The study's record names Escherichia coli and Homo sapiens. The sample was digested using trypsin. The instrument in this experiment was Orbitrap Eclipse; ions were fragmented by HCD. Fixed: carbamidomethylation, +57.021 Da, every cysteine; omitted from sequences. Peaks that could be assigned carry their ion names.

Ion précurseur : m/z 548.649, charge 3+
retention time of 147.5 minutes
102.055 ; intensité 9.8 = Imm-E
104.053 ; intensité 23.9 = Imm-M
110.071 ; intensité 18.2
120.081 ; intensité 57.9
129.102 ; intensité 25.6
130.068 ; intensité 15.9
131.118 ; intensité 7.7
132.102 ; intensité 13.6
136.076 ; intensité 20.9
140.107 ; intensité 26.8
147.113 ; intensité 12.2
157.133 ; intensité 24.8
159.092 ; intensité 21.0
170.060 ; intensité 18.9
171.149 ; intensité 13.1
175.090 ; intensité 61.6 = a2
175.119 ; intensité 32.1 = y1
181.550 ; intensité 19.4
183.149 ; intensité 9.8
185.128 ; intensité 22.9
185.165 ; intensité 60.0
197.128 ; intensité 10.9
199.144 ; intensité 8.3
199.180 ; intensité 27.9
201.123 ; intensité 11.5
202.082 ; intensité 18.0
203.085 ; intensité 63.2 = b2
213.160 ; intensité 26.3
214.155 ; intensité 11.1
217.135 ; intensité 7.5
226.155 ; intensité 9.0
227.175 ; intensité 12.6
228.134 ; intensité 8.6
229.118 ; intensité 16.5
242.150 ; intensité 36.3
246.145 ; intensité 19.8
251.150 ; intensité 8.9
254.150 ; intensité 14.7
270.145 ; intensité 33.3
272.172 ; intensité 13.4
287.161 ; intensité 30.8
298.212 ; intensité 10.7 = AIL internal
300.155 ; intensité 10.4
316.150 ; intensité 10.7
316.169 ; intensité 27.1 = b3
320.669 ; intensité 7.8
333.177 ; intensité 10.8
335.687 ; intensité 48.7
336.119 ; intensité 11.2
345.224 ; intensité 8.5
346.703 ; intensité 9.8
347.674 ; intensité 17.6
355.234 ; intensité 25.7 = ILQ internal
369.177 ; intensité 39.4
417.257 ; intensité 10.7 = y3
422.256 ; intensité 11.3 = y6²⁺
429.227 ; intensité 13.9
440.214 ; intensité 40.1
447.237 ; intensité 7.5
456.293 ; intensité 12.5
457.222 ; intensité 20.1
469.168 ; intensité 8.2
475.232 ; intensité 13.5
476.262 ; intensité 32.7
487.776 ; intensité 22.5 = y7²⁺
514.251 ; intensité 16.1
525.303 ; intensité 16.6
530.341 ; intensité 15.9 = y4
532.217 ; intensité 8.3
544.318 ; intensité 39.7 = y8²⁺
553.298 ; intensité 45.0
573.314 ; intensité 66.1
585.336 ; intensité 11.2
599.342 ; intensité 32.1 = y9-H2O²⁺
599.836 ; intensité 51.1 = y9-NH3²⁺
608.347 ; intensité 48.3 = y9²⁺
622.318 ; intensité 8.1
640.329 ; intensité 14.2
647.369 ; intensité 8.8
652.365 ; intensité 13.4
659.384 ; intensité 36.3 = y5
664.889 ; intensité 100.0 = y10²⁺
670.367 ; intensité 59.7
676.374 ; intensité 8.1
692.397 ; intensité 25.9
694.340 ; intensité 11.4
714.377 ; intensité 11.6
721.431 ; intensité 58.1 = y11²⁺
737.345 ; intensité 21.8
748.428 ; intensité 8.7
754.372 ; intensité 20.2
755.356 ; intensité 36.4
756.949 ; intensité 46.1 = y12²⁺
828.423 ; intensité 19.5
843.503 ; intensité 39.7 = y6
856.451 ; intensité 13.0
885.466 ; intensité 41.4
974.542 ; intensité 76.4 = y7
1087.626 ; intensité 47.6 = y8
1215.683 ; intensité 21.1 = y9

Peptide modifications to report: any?
Yes, as follows: propionylation on K8.

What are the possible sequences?
  MAILQIMK[+56.0262]ELNKR: strong, 90%

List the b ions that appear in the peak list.
b2 and b3.

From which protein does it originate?
Transcription intermediary factor 1-beta (TRIM28, Q13263, Homo sapiens), residues 297 to 309.

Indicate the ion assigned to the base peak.
The ion observed at m/z 664.889 is y10²⁺. It represents the last 10 residues (LQIMKELNKR), charge 2+.

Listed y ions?
y1, y3, y4, y5, y6, y7, y8, y9, y10, y11 and y12.